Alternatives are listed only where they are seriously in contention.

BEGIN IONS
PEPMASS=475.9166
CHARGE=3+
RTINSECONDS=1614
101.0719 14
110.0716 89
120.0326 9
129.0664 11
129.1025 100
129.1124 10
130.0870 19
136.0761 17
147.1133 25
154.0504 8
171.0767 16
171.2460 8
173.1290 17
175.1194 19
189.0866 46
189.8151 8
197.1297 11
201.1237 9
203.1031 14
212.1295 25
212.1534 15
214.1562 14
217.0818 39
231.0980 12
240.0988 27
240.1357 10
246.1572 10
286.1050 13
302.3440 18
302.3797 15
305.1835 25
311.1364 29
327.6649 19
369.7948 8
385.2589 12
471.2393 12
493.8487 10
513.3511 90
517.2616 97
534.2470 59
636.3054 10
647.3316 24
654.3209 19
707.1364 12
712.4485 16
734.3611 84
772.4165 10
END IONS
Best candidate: KQLDSTVHPDTGK (strong, 90%)
Modified residues: none
Elemental formula: C60H100N18O22
Calculated monoisotopic mass: 1424.7260 Da
Mass error: +1.4 ppm
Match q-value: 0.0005
Neutral mass: 1424.728 Da
Residues the ladder does not order: K1-D4, S5-V7, P9-D10, T11-G12
Peak identities: 101.0719 = Imm-Q, 110.0716 = Imm-H, 129.1025 = y1-H2O, 130.0870 = y1-NH3, 147.1133 = y1, 240.1357 = b2-NH3, 305.1835 = y3, 327.6649 = y6++, 471.2393 = y9++, 517.2616 = y5, 636.3054 = y6-H2O, 654.3209 = y6, 772.4165 = b7

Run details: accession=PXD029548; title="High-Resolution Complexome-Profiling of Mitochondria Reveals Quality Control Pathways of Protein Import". The sample material stems from Saccharomyces cerevisiae. The sample: material: isolated mitochondria; extract: digitonin-solubilised protein complexes, blue native gel slice; fraction: gel slice 113. Cleavage enzyme: trypsin. The data come from Orbitrap Exploris 480.